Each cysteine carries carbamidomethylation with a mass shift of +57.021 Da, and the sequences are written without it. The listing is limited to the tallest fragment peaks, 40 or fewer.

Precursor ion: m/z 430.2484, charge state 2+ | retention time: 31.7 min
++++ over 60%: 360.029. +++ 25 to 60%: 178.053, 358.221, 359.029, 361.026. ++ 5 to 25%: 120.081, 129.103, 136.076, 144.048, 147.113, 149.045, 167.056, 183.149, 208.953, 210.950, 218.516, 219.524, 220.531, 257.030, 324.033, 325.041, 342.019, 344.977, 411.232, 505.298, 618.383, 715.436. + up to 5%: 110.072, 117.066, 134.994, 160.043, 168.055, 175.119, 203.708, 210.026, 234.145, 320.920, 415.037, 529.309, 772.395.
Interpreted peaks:
- a2, 117.066
- y1-H2O, 129.103
- y1, 147.113
- y2, 234.145
- y7++, 358.221
- y5, 505.298
- y6, 618.383
- y7, 715.436
Proposed peptide: GSPLASISK (probable)
Mods: none | Chemical formula: C37H66N10O13 | Calculated mass: 858.4811 Da | Matched intensity: 15% | Species: Homo sapiens | Residues the ladder does not order: G1-S2, A5-I7

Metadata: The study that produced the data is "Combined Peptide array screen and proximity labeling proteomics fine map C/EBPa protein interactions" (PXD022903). The specimen is from Homo sapiens. The sample: strain: NB4; material: cells; extract: neutravidin pulldown of biotinylated proteins; method: BioID, label-free DDA, Q Exactive HF-X. Proteins were cut into peptides with trypsin. MS2 fragmentation method: HCD.